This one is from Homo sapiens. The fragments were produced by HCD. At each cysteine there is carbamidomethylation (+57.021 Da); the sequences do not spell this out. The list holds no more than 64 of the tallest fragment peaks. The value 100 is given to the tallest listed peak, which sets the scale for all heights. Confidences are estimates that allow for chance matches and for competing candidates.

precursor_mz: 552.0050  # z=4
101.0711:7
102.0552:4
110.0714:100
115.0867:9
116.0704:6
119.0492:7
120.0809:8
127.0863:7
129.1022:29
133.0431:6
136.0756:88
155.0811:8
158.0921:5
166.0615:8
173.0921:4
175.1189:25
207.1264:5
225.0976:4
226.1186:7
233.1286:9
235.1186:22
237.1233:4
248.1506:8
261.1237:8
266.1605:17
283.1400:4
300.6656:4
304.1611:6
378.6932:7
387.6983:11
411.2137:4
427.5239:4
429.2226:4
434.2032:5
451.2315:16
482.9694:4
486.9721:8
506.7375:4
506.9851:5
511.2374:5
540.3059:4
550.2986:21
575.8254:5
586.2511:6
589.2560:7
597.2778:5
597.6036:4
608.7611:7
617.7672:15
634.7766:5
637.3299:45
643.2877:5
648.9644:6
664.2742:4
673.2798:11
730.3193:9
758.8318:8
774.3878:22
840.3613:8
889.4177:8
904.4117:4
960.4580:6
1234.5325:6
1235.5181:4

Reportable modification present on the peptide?
No, none.

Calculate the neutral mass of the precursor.
Mass (neutral) 2203.991 Da, computed as (m/z − 1.00728) × 4.

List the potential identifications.
YPHKYGPQGGCADHSVFER [99%]

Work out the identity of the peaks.
101.0711 [immonium Q], 102.0552 [immonium E], 110.0714 [immonium H], 120.0809 [immonium F], 127.0863 [int(GP-CO)], 133.0431 [immonium C(cam)], 136.0756 [immonium Y], 155.0811 [int(GP)], 158.0921 [y1-NH3], 175.1189 [y1], 225.0976 [int(HS)], 226.1186 [y3++], 233.1286 [a2], 235.1186 [int(PH)], 261.1237 [b2], 266.1605 [int(HK)], 283.1400 [int(GPQ)], 304.1611 [y2], 378.6932 [y6-H2O++], 387.6983 [y6++], 429.2226 [int(HKY)], 434.2032 [y3-NH3], 451.2315 [y3], 486.9721 [y17++++], 511.2374 [y18++++], 550.2986 [y4], 589.2560 [y10++], 608.7611 [y11-H2O++], 617.7672 [y11++], 637.3299 [y5], 648.9644 [y17+++], 673.2798 [y12-NH3++], 730.3193 [y13++], 758.8318 [y14++], 774.3878 [y6], 840.3613 [y15++], 889.4177 [y7], 904.4117 [y16++], 960.4580 [y8], 1234.5325 [y11]